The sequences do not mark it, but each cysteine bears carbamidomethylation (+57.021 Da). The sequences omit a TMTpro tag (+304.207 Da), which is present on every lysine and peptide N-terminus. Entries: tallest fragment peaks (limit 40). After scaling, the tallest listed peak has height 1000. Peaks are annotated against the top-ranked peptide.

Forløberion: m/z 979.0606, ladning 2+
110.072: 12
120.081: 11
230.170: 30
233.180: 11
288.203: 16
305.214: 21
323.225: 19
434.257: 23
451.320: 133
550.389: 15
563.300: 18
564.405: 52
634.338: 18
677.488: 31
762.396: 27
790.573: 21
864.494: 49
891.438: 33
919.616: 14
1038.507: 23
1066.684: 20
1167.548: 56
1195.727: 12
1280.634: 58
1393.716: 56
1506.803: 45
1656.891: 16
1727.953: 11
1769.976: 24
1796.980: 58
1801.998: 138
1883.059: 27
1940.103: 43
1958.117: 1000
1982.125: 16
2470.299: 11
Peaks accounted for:
- y1 +K, 451.320
- y2 +I, 564.405
- y3 +L, 677.488
- y4 +L, 790.573
- y5 +E, 919.616
- y6 +F, 1066.684
- y7 +E, 1195.727
- b1 +E, 434.257
- b2 +E, 563.300
- b3 +A, 634.338
- b4 +Q, 762.396
- b5 +E, 891.438
- b6 +F, 1038.507
- b7 +E, 1167.548
- b8 +L, 1280.634
- b9 +L, 1393.716
- b10 +I, 1506.803
- imm. F, 120.081
- whole tag, 305.214
Ranking:
  EEAQEFELLIK (confidence 99%)
Calculated monoisotopic mass: 1956.1065 Da
Cleavages seen: 10 of 10
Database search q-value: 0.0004
Protein's organism: Python bivittatus

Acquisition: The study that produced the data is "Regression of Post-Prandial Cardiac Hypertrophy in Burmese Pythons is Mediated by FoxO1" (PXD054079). The sample under study is from Python bivittatus. Sample details: material: heart ventricle tissue; mixed: pooled feeding timepoints (TMT multiplex). Digestion was done with trypsin. The peptides were measured on Q Exactive HF-X. Note that fragments of known charge are reported as if singly charged.